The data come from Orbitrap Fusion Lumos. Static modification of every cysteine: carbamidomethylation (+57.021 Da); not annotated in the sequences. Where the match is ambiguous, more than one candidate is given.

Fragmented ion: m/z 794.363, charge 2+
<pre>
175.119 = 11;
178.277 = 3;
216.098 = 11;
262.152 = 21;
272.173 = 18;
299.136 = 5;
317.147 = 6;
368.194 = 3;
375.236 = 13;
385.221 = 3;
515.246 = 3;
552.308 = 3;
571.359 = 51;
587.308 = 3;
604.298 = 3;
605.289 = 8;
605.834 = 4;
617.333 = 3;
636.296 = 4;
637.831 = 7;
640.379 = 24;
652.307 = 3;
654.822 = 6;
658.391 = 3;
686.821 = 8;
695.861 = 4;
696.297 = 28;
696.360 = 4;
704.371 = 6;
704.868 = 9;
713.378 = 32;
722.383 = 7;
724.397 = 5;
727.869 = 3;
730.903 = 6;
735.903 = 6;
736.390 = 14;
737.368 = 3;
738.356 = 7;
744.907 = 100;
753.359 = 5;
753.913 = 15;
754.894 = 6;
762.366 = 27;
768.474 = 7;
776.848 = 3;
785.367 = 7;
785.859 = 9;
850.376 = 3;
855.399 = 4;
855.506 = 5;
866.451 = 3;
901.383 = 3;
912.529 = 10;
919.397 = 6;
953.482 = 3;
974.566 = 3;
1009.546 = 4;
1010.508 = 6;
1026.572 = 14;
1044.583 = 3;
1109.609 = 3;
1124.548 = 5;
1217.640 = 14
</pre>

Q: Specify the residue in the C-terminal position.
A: It is arginine (R).

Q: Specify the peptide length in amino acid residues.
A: Peptide length = 14 residues.

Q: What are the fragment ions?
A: y1 (175.119); b2 (216.098); y2 (262.152); b3-18 (299.136); b3 (317.147); y3 (375.236); y5 (571.359); y11-98(2+) (587.308); y11-64(2+) (604.298); y11(2+) (636.296); y12-98(2+) (637.831); y6-98 (640.379); y12-64(2+) (654.822); y12(2+) (686.821); y6 (738.356); p-64(2+) (762.366); y7-98 (768.474); p-18(2+) (785.367); p-17(2+) (785.859); b8 (850.376); y8-98 (855.506); y7 (866.451); y9-98 (912.529); b9-98 (919.397); y8 (953.482); y9 (1010.508); y10-98 (1026.572); y10 (1124.548)

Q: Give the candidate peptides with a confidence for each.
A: TNTM[Oxidation]NGSKS[Phospho]PVISR (99%)